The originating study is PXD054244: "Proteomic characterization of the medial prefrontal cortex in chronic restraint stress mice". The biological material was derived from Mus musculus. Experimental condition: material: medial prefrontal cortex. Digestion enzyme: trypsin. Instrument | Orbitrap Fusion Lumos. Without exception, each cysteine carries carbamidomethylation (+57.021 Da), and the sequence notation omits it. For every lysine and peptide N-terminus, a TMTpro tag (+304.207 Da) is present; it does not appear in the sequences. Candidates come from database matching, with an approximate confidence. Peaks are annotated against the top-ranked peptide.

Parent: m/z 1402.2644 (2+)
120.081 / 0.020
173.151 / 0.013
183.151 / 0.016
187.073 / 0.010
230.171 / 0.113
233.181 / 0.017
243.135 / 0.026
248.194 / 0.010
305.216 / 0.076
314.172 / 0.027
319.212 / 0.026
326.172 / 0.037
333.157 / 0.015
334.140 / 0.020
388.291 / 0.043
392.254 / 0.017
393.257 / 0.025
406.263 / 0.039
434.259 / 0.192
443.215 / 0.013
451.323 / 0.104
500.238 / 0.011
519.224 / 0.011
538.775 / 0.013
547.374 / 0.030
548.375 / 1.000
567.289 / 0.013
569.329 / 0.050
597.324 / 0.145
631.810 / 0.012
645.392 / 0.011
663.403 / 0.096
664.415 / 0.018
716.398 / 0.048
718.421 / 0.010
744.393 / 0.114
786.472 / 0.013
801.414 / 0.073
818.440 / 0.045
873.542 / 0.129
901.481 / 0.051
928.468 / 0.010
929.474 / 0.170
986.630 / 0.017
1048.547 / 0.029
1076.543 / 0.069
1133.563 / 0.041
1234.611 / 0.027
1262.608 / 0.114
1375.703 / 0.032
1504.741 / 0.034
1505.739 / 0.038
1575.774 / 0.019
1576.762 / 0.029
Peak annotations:
mz,ion
451.323,y(1)+
548.375,y(2)+
663.403,y(3)+
873.542,y(5)+
986.630,y(6)+
434.259,b(1)+
597.324,b(2)+
744.393,b(3)+
801.414,b(4)+
929.474,b(5)+
1076.543,b(6)+
1133.563,b(7)+
1262.608,b(8)+
1375.703,b(9)+
1504.741,b(10)+
1575.774,b(11)+
645.392,y(3)-H2O+
406.263,a(1)+
569.329,a(2)+
716.398,a(3)+
901.481,a(5)+
1048.547,a(6)+
1234.611,a(8)+
187.073,int. GE
243.135,int. EI
314.172,int. IEA
326.172,int. PID
333.157,int. FGQ
334.140,int. FGE
443.215,int. EIEA
120.081,F immonium
305.216,tag ion
1505.739,b(10)+ isotope
Rank 1: EYFGQFGEIEAIELPIDPK
How sure: 99%
Calculated monoisotopic mass: 2802.4977 Da
Mass error: +5.9 ppm
Share of listed intensity explained: 85%
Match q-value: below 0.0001
Stretches of unproven order: I12-E13, P15-I16